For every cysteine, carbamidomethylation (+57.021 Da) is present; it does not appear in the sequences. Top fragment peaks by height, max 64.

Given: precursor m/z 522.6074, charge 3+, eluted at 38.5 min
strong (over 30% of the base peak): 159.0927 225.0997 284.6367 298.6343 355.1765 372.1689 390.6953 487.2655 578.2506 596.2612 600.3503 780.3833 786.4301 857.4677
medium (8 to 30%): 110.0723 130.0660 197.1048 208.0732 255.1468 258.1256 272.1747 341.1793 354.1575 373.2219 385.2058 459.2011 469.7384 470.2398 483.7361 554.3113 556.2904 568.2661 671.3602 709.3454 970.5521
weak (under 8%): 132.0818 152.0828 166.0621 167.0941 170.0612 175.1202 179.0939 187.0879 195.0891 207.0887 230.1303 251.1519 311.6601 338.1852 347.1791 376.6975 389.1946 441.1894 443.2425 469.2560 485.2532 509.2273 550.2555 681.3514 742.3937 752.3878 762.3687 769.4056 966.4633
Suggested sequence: SHFSHLAWINTPR [99%]
Molecular formula: C72H104N22O18
Error: +6.7 ppm
Protein: Thioredoxin-dependent peroxide reductase, mitochondrial (PRDX3, P30048)
Protein positions: 136-148
Taxon: Homo sapiens
Peak identities: 110.0723 -> imm. H, 159.0927 -> imm. W, 175.1202 -> y1, 197.1048 -> a2, 207.0887 -> b2-H2O, 225.0997 -> b2, 230.1303 -> internal AW-CO, 251.1519 -> internal HL, 255.1468 -> y2-NH3, 258.1256 -> internal AW, 272.1747 -> y2, 298.6343 -> b5²⁺, 338.1852 -> internal SHL, 354.1575 -> b3-H2O, 355.1765 -> b6²⁺, 372.1689 -> b3, 373.2219 -> y3, 385.2058 -> y6-NH3²⁺, 390.6953 -> b7²⁺, 441.1894 -> b4-H2O, 459.2011 -> b4, 469.2560 -> y4-H2O, 470.2398 -> y4-NH3, 483.7361 -> b8²⁺, 485.2532 -> internal FSHL, 487.2655 -> y4, 509.2273 -> internal HFSH, 554.3113 -> y9²⁺, 568.2661 -> a5, 578.2506 -> b5-H2O, 596.2612 -> b5, 600.3503 -> y5, 671.3602 -> y11²⁺, 681.3514 -> a6, 709.3454 -> b6, 752.3878 -> a7, 762.3687 -> b7-H2O, 769.4056 -> y6-NH3, 780.3833 -> b7, 786.4301 -> y6, 857.4677 -> y7, 966.4633 -> b8, 970.5521 -> y8

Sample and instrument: Source organism: Homo sapiens. Note that fragmentation was by HCD.